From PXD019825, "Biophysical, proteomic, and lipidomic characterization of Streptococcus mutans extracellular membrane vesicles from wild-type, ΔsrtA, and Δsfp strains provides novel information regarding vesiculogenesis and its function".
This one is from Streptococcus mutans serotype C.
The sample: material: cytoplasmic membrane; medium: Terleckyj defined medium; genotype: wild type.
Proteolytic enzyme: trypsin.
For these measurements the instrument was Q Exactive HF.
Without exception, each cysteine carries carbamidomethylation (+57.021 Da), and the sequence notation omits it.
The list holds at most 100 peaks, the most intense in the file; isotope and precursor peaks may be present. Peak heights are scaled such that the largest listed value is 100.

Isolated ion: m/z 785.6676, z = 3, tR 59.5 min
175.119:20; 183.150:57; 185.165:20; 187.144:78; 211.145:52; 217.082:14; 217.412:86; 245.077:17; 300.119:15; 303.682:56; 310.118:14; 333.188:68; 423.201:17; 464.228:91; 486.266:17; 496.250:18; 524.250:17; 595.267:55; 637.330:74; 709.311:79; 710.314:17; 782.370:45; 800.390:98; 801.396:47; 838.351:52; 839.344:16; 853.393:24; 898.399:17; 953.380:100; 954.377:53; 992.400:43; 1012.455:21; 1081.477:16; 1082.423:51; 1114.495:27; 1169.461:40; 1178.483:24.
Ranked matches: {"TLGDHIYPDSSSEDENMMSAR": "99%"}
Modifications: none
Formula: C95H147N27O39S2
Calculated monoisotopic mass: 2353.9791 Da
Precursor mass error: +0.8 ppm
Explained intensity: 66%
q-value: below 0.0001
From protein: serine-type D-Ala-D-Ala carboxypeptidase (pbp3, A0AAX1K1I9)
Location: 166-186
Organism: Streptococcus mutans
Neutral mass: 2353.981 Da
Fragment assignments: [(175.119, "y1"), (187.144, "a2"), (217.082, "internal SE"), (245.077, "internal ED"), (300.119, "internal PDS"), (333.188, "y3"), (423.201, "internal LGDH"), (464.228, "y4"), (496.250, "a5"), (524.250, "b5"), (595.267, "y5"), (637.330, "b6"), (709.311, "y6"), (710.314, "y6 M+1"), (800.390, "b7"), (801.396, "b7 M+1"), (838.351, "y7"), (953.380, "y8"), (954.377, "y8 M+1"), (1082.423, "y9"), (1169.461, "y10")]